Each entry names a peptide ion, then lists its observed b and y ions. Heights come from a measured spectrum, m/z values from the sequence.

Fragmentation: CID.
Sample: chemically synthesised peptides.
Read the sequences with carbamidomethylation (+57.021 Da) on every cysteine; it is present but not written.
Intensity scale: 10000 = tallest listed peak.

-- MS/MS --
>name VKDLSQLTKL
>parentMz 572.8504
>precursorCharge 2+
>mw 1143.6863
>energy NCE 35
228.171   1875 <b2>
260.197   1250 <y2>
343.198   1250 <b3>
361.245   2500 <y3>
456.282   3125 <b4>
459.269   1250 <y8++>
474.329   1875 <y4>
507.303   3125 <b9++>
523.316   6875 <y9++>
543.314   2500 <b5>
671.372   2500 <b6>
689.419   3125 <y6>
784.456   3125 <b7>
802.503   2500 <y7>
885.504   4375 <b8>
917.530   10000 <y8>

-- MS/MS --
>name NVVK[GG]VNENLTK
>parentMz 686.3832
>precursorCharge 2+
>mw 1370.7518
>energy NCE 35
214.119   1400 <b2>
248.160   800 <y2>
313.187   2300 <b3>
327.700   200 <b5++>
359.690   200 <y6++>
361.245   700 <y3>
409.224   300 <y7++>
475.287   2200 <y4>
506.265   200 <b8++>
530.293   1400 <y8++>
555.325   2600 <b4>
562.807   400 <b9++>
579.828   10000 <y9++>
604.330   1801 <y5>
613.330   900 <b10++>
629.362   7598 <y10++>
654.393   5898 <b5>
718.373   5498 <y6>
768.436   600 <b6>
817.441   8101 <y7>
897.479   1400 <b7>
1011.522   200 <b8>
1059.579   6201 <y8>
1124.606   1200 <b9>
1158.648   1801 <y9>
1225.654   2000 <b10>

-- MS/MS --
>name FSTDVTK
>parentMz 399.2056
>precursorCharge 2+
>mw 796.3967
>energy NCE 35
147.113   200 <y1>
231.632   100 <y4++>
235.108   4500 <b2>
248.160   500 <y2>
282.155   2300 <y5++>
325.671   700 <y6++>
347.229   700 <y3>
451.182   600 <b4>
462.256   800 <y4>
550.251   300 <b5>
563.304   10000 <y5>
650.336   4099 <y6>
651.298   1700 <b6>

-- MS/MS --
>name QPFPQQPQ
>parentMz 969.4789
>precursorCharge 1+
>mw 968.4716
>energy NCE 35
372.188   833 <y3>
373.187   3611 <b3>
470.240   1111 <b4>
597.299   10000 <y5>
598.298   3611 <b5>
726.357   6665 <b6>
744.367   6943 <y6>
823.410   4722 <b7>
841.420   555 <y7>

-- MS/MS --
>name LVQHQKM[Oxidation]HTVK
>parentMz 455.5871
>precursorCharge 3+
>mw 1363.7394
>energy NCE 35
147.113   395 <y1>
213.160   2106 <b2>
242.648   132 <y4++>
246.181   263 <y2>
316.165   526 <y5++>
341.218   526 <b3>
347.229   263 <y3>
367.719   395 <b6++>
380.213   263 <y6++>
441.237   1448 <b7++>
444.242   2106 <y7++>
478.277   526 <b4>
484.288   658 <y4>
509.766   263 <b8++>
512.771   2896 <y8++>
560.290   921 <b9++>
576.801   10000 <y9++>
606.336   263 <b5>
609.824   3289 <b10++>
626.335   3816 <y10++>
631.323   658 <y5>
734.431   132 <b6>

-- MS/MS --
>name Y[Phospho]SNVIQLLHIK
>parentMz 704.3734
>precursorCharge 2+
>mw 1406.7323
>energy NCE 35
260.197   500 <y2>
331.069   2200 <b2>
397.256   2200 <y3>
445.112   1000 <b3>
482.321   100 <y8++>
510.340   2200 <y4>
539.343   1300 <y9++>
544.180   6401 <b4>
582.859   400 <y10++>
623.424   3101 <y5>
657.264   2100 <b5>
751.482   6401 <y6>
785.323   800 <b6>
864.567   10000 <y7>
898.407   1000 <b7>
963.635   1300 <y8>
1011.491   1100 <b8>
1077.678   200 <y9>
1148.550   1200 <b9>
1261.634   1400 <b10>

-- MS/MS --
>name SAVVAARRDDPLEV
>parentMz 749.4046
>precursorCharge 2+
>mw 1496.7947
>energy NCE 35
258.145   100 <b3>
428.250   200 <b5>
457.266   800 <y4>
463.762   800 <b9++>
521.275   10000 <b10++>
572.293   100 <y5>
626.344   200 <b12++>
655.389   200 <b7>
690.865   1000 <b13++>
811.490   200 <b8>
926.517   400 <b9>
1041.544   1500 <b10>

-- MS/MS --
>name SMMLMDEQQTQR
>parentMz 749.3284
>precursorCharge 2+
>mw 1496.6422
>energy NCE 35
303.178   1500 <y2>
350.120   2500 <b3>
404.225   3999 <y3>
463.204   2500 <b4>
518.230   2000 <y8++>
532.284   4500 <y4>
574.772   2000 <y9++>
594.245   2000 <b5>
640.292   7002 <y10++>
660.342   4500 <y5>
705.812   1000 <y11++>
709.272   2000 <b6>
789.385   3501 <y6>
838.314   2000 <b7>
904.412   10000 <y7>
966.373   2500 <b8>
1035.452   8999 <y8>
1094.432   3999 <b9>
1148.536   2500 <y9>
1195.479   1500 <b10>
1279.577   500 <y10>
1323.538   1500 <b11>

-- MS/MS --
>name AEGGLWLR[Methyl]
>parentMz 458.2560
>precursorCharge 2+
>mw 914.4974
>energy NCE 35
189.135   1400 <y1>
201.087   3201 <b2>
258.108   600 <b3>
301.195   100 <y4++>
302.219   1801 <y2>
315.130   600 <b4>
329.705   300 <y5++>
358.216   600 <y6++>
422.737   1000 <y7++>
428.214   2900 <b5>
488.298   4600 <y3>
601.382   800 <y4>
614.293   1000 <b6>
658.404   800 <y5>
715.425   10000 <y6>
727.377   600 <b7>

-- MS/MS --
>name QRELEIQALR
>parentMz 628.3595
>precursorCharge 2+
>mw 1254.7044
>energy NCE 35
285.167   1212 <b2>
288.203   505 <y2>
359.240   1313 <y3>
385.214   202 <b6++>
414.210   1010 <b3>
449.243   505 <b7++>
484.762   707 <b8++>
487.299   2424 <y4>
527.294   909 <b4>
541.304   202 <b9++>
564.330   1515 <y9++>
600.383   10000 <y5>
656.336   4646 <b5>
729.425   2727 <y6>
769.420   1414 <b6>
842.509   4343 <y7>
897.479   1515 <b7>
968.516   2222 <b8>
971.552   6768 <y8>
1081.600   3940 <b9>

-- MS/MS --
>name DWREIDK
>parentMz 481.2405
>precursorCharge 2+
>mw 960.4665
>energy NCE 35
147.113   300 <y1>
262.140   300 <y2>
375.224   300 <y3>
423.727   10000 <y6++>
587.257   400 <b4>
660.367   200 <y5>
700.341   1100 <b5>
815.368   1400 <b6>

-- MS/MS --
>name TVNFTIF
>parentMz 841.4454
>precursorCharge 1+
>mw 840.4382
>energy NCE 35
315.166   213 <b3>
462.235   851 <b4>
527.286   2979 <y4>
563.282   2128 <b5>
641.329   4468 <y5>
676.366   10000 <b6>